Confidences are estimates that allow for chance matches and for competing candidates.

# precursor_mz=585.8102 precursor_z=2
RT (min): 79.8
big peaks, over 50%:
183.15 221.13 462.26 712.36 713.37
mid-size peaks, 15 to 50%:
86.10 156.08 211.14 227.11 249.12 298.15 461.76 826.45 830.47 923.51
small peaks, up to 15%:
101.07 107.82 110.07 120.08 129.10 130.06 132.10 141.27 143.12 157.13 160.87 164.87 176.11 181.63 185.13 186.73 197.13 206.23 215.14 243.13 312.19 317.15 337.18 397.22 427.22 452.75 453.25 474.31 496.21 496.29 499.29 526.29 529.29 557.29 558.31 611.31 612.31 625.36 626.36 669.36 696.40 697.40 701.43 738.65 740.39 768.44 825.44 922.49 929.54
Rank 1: TFPITDVVAAH
Certainty: 0.99
PTMs: none; Calculated monoisotopic mass: 1169.6081 Da; Precursor error: -1.9 ppm; Matched intensity: 57%; Cleavages seen: 9 of 10; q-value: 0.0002; Termini: one end was not made by the enzyme; Residues the ladder does not order: T1-F2
Peak labels: 221.13 a2 | 183.15 PI-CO internal | 712.36 y7 | 156.08 y1 | 211.14 PI internal | 461.76 y9++ | 227.11 y2 | 86.10 immonium L/I | 298.15 y3 | 249.12 b2 | 215.14 IT internal | 120.08 immonium F | 397.22 y4 | 496.29 y5 | 427.22 PITD internal | 526.29 y10-H2O++ | 922.49 y9 | 312.19 PIT internal | 825.44 y8 | 110.07 immonium H | 611.31 y6 | 452.75 y9-H2O++ | 625.36 PITDVV internal | 197.13 IT-H2O internal

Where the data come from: This one is from Arabidopsis thaliana. Peptides were produced with trypsin as the protease. The spectra come from Orbitrap Fusion, and fragmentation was by HCD.